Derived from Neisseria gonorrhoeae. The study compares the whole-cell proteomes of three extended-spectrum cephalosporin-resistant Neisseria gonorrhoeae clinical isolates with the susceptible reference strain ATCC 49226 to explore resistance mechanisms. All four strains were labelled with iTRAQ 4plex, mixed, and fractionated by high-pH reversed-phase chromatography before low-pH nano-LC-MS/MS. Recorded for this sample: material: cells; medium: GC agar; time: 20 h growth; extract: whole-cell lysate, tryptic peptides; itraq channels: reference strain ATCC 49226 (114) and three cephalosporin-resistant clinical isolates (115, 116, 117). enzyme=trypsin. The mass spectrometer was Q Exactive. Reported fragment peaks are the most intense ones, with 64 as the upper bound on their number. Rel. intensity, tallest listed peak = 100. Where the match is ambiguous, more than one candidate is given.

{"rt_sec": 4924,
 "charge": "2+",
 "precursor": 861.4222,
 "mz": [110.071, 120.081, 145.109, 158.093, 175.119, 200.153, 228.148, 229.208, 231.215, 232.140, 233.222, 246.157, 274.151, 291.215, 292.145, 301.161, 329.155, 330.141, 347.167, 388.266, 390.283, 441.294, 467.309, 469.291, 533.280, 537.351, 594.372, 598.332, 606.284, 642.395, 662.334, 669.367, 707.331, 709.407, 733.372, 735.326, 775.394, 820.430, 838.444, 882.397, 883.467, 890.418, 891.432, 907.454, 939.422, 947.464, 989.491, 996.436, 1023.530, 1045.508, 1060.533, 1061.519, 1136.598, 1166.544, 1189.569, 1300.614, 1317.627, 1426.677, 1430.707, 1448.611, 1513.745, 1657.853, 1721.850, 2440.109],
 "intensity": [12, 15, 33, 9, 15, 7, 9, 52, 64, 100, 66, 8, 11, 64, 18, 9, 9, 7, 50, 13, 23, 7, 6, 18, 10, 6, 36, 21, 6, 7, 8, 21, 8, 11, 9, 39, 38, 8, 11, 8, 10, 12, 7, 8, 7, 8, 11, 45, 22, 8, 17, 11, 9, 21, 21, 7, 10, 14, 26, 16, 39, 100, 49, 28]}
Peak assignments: y1 175.119, y2 232.140, y3 347.167, y7 775.394, y8 890.418, y9 989.491, y10 1060.533, y11 1189.569, y12 1317.627, y13 1430.707, b1 292.145, b3 533.280, b4 662.334, b5 733.372, b7 947.464, y1-NH3 158.093, y3-H2O 329.155, y3-NH3 330.141, y12-NH3 1300.614, b3-CH4SO 469.291, b4-CH4SO 598.332, b5-CH4SO 669.367, b7-CH4SO 883.467, precursor 1721.850, tag ion 145.109
ID: (+144.10)-M(+15.99)LQEAVDSLLDN(+0.98)GR (prob. 90%)
Elemental formula: C68[13C]3H120N19[15N]O27S; Error: -7.3 ppm; Matched intensity: 39%; Source protein: DNA-directed RNA polymerase subunit beta' (rpoC, Q5F5R6); Protein positions: 300-313; Organism: Neisseria gonorrhoeae; Neutral mass: 1720.830 Da; Order not fixed by the main ion series: S8-D11